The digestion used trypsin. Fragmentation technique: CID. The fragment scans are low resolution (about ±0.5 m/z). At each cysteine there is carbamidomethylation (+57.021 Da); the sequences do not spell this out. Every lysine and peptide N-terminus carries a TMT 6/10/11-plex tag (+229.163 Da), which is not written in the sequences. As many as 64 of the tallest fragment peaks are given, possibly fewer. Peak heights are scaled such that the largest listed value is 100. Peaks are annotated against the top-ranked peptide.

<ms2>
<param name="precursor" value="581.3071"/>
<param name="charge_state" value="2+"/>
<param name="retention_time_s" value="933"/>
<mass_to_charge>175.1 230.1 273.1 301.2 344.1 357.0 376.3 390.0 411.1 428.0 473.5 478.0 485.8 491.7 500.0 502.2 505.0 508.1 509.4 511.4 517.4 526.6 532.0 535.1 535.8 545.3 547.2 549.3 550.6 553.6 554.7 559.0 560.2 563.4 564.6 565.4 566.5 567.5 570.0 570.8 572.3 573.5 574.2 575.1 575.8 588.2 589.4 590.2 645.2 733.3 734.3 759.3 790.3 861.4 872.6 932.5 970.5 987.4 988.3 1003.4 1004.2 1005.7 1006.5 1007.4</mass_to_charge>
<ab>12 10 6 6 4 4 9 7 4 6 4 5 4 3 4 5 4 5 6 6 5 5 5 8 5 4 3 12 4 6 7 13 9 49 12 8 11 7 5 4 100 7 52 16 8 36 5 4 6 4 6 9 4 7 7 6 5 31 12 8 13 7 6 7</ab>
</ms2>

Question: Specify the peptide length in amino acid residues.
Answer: 9 amino acid residues.

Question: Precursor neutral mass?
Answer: Neutral mass: 1160.600 Da; formula: (m/z − 1.00728) × 2.

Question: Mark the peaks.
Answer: y1 (175.1), b1 (301.2), parent-18^2 (572.3), b4 (574.2), b4 M+1 (575.1), y5 (588.2), b5 (645.2), b6 (759.3), y7 (790.3), y8 (861.4), b8-17 (970.5), b8 (987.4), b8 M+1 (988.3)

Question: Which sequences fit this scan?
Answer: AASDANLDR
How sure: confident
Lower-ranked matches: none